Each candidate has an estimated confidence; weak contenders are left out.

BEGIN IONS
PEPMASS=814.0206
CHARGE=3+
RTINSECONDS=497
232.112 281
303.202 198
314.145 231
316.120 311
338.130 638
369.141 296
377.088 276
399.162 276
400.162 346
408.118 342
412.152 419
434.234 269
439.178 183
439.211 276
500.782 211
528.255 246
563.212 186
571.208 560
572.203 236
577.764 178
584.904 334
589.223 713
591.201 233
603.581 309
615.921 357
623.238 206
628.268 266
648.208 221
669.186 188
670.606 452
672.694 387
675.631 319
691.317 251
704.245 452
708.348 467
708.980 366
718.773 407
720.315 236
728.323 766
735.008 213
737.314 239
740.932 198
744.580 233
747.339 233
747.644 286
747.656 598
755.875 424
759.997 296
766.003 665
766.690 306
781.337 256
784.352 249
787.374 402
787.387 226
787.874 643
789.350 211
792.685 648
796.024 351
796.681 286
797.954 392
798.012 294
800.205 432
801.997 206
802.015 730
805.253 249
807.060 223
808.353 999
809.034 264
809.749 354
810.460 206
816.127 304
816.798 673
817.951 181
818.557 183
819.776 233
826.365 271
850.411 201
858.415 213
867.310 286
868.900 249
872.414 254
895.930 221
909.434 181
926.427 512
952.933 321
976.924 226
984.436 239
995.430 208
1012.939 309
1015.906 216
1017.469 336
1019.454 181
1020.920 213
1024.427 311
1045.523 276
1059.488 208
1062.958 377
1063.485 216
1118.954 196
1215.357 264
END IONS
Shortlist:
* GSGGGTGDDYGTHNTRGGGGM[Oxidation]TGAVGK [0.90]
Monoisotopic mass: 2439.0469 Da
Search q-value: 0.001
Protein: Dehydrin DHN3 (DHN, A0A1S2Z0P8)
Location: 77-103
Precursor neutral mass: 2439.040 Da
Peptide ends: one end was not made by the enzyme
Peak assignments:
303.20: y3+
316.12: b5+
399.16: b6-H2O+
571.21: b8-H2O+
589.22: b8+
704.25: b9+
708.35: y15++
766.00: y25+++
787.37: y17++
787.87: y17++ iso1
792.69: parent-CH4SO+++
808.35: parent-NH3+++
850.41: y10+
867.31: b10+
868.90: y18++
926.43: y19++
1045.52: y12-H2O+
1062.96: y22++
1118.95: b25++

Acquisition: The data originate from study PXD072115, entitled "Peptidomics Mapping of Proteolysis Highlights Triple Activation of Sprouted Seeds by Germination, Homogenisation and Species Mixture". Instrument used: timsTOF Pro.